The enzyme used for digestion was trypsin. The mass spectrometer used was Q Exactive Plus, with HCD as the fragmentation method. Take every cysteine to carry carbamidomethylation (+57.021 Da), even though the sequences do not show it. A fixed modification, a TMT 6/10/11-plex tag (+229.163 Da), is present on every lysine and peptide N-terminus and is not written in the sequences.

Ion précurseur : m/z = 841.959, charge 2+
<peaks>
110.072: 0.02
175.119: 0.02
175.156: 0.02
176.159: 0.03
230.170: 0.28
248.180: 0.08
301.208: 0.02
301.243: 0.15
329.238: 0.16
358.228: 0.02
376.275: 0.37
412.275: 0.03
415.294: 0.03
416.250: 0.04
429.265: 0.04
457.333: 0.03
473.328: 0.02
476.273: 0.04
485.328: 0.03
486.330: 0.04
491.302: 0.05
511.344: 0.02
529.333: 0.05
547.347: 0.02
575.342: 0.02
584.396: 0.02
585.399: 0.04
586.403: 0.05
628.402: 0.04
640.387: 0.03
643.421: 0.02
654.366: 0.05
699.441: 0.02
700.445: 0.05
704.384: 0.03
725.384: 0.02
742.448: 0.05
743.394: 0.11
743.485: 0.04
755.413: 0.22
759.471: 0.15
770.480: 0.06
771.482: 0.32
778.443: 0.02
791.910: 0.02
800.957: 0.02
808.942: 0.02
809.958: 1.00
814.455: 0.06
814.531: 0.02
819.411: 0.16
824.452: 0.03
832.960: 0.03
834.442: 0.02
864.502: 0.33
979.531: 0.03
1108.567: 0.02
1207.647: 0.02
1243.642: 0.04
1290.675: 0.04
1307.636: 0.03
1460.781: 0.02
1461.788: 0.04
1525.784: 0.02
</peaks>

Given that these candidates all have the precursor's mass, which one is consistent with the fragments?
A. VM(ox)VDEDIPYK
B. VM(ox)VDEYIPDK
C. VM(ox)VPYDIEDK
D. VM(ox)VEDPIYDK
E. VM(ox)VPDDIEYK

The answer is D.

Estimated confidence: confident
Peak labels: y1 at 376.275, y2 at 491.302, y3 at 654.366, y5 at 864.502, y6 at 979.531, y7 at 1108.567, y8 at 1207.647, b1 at 329.238, b2 at 476.273, b3 at 575.342, b4 at 704.384, b5 at 819.411, b9 at 1307.636, y9-CH4SO at 1290.675, b2-CH4SO at 412.275, b3-CH4SO at 511.344, b4-CH4SO at 640.387, b5-CH4SO at 755.413, b9-CH4SO at 1243.642, a1 at 301.243, a3 at 547.347, parent-CH4SO^2 at 809.958, cleaved tag at 230.170